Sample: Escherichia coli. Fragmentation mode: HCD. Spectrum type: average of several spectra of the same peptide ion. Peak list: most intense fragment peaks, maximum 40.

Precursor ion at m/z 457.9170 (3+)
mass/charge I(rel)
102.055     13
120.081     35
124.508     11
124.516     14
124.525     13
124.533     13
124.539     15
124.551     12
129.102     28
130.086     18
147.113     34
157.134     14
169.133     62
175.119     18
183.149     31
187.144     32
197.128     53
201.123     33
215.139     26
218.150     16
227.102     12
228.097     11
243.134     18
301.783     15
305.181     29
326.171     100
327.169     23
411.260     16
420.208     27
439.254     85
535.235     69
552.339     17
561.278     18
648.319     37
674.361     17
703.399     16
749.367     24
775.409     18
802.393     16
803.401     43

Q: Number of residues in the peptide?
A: 13 residues long.

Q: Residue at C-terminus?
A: Lysine, symbol K.

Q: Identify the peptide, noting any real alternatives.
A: PVELIATLDDSAK 99%

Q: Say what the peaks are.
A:
ion	m/z
b(3)	326.17
b(4)	439.25
y(5)	535.24
a(2)	169.13
b(2)	197.13
y(6)	648.32
y(1)	147.11
y(2)-NH3	201.12
TL-CO internal	187.14
y(3)	305.18
y(1)-H2O	129.10
y(4)	420.21
TL internal	215.14
y(7)	749.37
b(3) M+1	327.17
y(1)-NH3	130.09
EL internal	243.13
b(5)	552.34
y(8)-H2O	802.39
y(2)	218.15
a(4)	411.26
immonium E	102.06

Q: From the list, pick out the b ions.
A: b2, b3, b4 and b5.

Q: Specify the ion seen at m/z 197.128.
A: You are looking at b(2) at m/z 197.128, which corresponds to the first 2 residues (PV), charge 1+.

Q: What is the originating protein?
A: Alkyl hydroperoxide reductase subunit F (ahpF, P35340), residues 20 to 32.